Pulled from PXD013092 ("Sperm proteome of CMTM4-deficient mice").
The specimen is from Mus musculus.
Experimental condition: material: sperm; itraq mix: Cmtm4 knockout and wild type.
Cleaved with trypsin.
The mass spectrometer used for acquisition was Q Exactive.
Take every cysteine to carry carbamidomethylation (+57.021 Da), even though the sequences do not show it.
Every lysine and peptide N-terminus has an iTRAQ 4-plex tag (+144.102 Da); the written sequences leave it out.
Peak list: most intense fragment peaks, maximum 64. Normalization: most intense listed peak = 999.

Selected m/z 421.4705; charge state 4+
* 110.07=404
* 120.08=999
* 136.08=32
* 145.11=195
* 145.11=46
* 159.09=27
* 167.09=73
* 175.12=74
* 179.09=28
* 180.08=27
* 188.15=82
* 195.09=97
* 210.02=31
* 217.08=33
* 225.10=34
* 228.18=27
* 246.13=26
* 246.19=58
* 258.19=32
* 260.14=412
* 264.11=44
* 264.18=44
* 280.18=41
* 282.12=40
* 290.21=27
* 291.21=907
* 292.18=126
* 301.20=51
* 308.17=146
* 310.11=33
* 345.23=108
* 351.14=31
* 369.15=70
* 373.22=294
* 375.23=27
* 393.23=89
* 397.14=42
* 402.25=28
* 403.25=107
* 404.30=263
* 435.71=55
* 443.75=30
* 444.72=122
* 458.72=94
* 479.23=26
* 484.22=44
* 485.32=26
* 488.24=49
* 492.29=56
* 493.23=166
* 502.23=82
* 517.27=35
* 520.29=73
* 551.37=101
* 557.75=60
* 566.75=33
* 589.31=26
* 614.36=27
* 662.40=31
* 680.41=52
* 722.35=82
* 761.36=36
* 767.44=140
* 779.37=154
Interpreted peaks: 291.21: y1 +K; 404.30: y2 +L; 551.37: y3 +F; 680.41: y4 +E; 767.44: y5 +S; 260.14: b1 +D; 373.22: b2 +L; 520.29: b3 +F; 722.35: b5 +SD; 779.37: b6 +G; 458.72: b7++ +H; 502.23: b8++ +S; 566.75: b9++ +E; 662.40: y4-H2O; 443.75: y6-H2O++; 589.31: b4-H2O; 761.36: b6-H2O; 493.23: b8-H2O++; 557.75: b9-H2O++; 345.23: a2; 492.29: a3; 167.09: int. GH-CO; 195.09: int. GH; 217.08: int. SE; 225.10: int. HS; 264.11: int. GHS-H2O; 282.12: int. GHS; 310.11: int. DGH; 397.14: int. SDGH; 110.07: imm. H; 120.08: imm. F; 145.11: tag ion
Likeliest peptide: DLFSDGHSEFLK
ID confidence: 99%
Mods: only the fixed ones
Calculated monoisotopic mass: 1681.8555 Da
Backbone bonds with an ion: 10 of 11
Source protein: Protein disulfide-isomerase A3 (Pdia3, P27773)
Residues: 162-173
Protein's organism: Mus musculus
Order taken from the database: S4-D5